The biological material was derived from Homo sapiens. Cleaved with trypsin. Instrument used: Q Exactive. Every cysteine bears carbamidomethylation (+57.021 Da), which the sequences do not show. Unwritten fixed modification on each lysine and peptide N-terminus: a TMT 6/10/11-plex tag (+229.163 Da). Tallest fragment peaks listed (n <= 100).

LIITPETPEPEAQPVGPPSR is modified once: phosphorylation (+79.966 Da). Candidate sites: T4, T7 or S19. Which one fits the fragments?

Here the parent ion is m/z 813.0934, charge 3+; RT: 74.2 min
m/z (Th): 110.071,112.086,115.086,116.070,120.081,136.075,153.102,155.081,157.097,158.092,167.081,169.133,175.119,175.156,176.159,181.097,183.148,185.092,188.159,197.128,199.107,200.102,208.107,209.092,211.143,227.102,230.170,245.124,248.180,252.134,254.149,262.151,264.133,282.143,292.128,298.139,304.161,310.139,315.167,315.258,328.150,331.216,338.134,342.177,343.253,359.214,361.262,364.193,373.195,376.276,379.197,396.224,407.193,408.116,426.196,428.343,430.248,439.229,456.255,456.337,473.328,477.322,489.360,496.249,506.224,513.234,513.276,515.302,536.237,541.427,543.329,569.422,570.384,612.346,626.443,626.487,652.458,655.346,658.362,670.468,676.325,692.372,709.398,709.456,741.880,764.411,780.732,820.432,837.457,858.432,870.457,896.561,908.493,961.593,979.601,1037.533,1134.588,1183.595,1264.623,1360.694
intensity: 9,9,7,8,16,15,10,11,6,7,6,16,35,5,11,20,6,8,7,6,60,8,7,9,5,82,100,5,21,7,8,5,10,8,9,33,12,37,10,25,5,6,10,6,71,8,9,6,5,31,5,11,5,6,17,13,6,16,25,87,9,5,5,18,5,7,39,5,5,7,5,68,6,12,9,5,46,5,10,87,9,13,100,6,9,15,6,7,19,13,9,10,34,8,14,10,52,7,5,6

The peptide is LIITPET[+79.9663]PEPEAQPVGPPSR, with the modification on T7. T7 accounts for b4 at 670.468 and b6 at 896.561, which T4 cannot do. It is T7, and not S19, that fits y5 at 513.276, y7 at 709.398 and y11 at 1134.588.

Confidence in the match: 0.99
Labelled peaks: immonium R-NH3 (112.086) | int(GP) (155.081) | int(VG) (157.097) | y1-NH3 (158.092) | int(PS-H2O) (167.081) | int(PV-CO) (169.133) | y1 (175.119) | int(TP-H2O) (181.097) | int(PS) (185.092) | int(PV) (197.128) | int(TP) (199.107) | int(AQ) (200.102) | int(PE-H2O) (209.092) | int(PE) (227.102) | whole tag (230.170) | y2-NH3 (245.124) | int(GPP) (252.134) | int(PVG) (254.149) | y2 (262.151) | int(PPS-H2O) (264.133) | int(PPS) (282.143) | int(PEA) (298.139) | int(TPE-H2O) (310.139) | a1 (315.258) | int(TPE) (328.150) | y3-NH3 (342.177) | b1 (343.253) | int(AQPV) (396.224) | int(PET[+79.9663]) (408.116) | int(PEAQ) (426.196) | a2 (428.343) | y4-NH3 (439.229) | y4 (456.255) | b2 (456.337) | y5-NH3 (496.249) | y5 (513.276) | a3 (541.427) | b3 (569.422) | y6 (612.346) | b4-H2O (652.458) | b4 (670.468) | y7-NH3 (692.372) | y7 (709.398) | y8-NH3 (820.432) | y8 (837.457) | b6 (896.561) | y9 (908.493) | b7-H3PO4 (979.601) | y10 (1037.533) | y11 (1134.588) | y13 (1360.694)